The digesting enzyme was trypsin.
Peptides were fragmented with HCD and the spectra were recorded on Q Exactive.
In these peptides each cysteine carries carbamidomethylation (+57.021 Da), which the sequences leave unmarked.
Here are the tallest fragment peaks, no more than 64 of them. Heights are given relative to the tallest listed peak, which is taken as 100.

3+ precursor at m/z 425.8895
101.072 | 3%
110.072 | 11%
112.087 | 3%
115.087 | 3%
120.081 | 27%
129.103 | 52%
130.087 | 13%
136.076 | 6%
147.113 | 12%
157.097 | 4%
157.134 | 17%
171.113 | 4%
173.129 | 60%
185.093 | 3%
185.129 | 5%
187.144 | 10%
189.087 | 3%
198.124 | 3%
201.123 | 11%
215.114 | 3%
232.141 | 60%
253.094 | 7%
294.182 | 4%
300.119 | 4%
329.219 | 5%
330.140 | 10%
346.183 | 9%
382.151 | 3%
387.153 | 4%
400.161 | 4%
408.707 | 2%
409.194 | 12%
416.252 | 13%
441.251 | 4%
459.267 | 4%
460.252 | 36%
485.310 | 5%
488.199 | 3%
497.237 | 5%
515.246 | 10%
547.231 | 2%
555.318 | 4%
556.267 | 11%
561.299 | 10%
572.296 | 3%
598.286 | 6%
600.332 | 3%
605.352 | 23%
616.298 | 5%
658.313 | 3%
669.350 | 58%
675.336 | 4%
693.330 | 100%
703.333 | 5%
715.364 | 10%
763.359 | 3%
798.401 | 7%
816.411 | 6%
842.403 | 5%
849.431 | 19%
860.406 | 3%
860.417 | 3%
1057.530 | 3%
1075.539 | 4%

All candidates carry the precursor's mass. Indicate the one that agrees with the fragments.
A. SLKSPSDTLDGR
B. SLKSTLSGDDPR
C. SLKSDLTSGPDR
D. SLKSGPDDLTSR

It's A: SLKSPSDTLDGR. Ion matches (b and y): 13 for A, 5 for B, 5 for C and 5 for D.

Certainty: secure
Explained peaks: immonium R-NH3 112.087, a2+ 173.129, b2+ 201.123, y2-NH3+ 215.114, y2+ 232.141, internal PSD 300.119, b3+ 329.219, y3-NH3+ 330.140, internal SPSD 387.153, b8++ 408.707, b4+ 416.252, y4+ 460.252, y5+ 561.299, b6+ 600.332, y6-H2O+ 658.313, b7+ 715.364, y7+ 763.359, b8-H2O+ 798.401, b8+ 816.411, y8-H2O+ 842.403, y8+ 860.406, y10-H2O+ 1057.530, y10+ 1075.539